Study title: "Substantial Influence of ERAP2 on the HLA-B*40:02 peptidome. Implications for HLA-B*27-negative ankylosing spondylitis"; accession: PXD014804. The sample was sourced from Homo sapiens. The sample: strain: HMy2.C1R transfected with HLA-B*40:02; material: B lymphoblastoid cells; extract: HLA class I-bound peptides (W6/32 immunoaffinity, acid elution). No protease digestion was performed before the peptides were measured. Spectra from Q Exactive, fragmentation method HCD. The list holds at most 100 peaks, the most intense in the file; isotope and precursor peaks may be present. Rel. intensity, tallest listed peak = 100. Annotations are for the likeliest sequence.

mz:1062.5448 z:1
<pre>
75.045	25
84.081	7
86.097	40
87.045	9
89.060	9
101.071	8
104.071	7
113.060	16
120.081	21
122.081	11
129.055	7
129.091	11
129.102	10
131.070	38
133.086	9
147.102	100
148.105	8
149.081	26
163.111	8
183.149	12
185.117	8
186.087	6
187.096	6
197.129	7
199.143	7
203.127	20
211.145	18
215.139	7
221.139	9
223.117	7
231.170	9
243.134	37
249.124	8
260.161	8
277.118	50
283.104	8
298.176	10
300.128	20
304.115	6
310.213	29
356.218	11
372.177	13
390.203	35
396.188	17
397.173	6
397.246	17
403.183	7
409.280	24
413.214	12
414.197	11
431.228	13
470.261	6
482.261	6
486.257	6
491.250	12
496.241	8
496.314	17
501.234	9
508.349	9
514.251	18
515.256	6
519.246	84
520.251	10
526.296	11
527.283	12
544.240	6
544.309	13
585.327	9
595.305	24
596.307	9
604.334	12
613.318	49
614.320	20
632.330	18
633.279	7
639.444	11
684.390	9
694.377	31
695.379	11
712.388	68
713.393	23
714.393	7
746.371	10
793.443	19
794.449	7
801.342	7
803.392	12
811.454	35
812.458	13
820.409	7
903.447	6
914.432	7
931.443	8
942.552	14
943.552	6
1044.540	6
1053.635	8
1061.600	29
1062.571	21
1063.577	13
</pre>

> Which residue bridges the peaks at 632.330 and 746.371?
The match is asparagine (N): gap 114.041, residue mass 114.043.

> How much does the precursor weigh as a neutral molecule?
Using (m/z − 1.00728) × 1, the mass is 1061.538 Da.

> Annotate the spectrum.
y2 at 260.16 | y4 at 431.23 | y5 at 544.31 | b2 at 277.12 | b3 at 390.20 | b4 at 519.25 | b5 at 632.33 | b6 at 746.37 | b7 at 803.39 | y4-H2O at 413.21 | y4-NH3 at 414.20 | y5-NH3 at 527.28 | b4-H2O at 501.23 | b8-NH3 at 914.43 | a2 at 249.12 | a4 at 491.25 | a5 at 604.33 | precursor-H2O at 1044.54 | int(NGQ) at 300.13 | int(IEI) at 356.22 | int(EIE) at 372.18 | int(IEIN) at 470.26 | immonium L/I at 86.10 | immonium Q at 101.07 | immonium F at 120.08 | b4 isotope at 520.25

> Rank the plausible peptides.
FEIEINGQL, probability 99%

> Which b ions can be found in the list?
b2, b3, b4, b5, b6 and b7.

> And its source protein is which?
Migration and invasion enhancer 1 (MIEN1, Q9BRT3), residues 65 to 73.

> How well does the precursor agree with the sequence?
The calculated m/z comes out at 1062.5466, for an error of -1.7 ppm.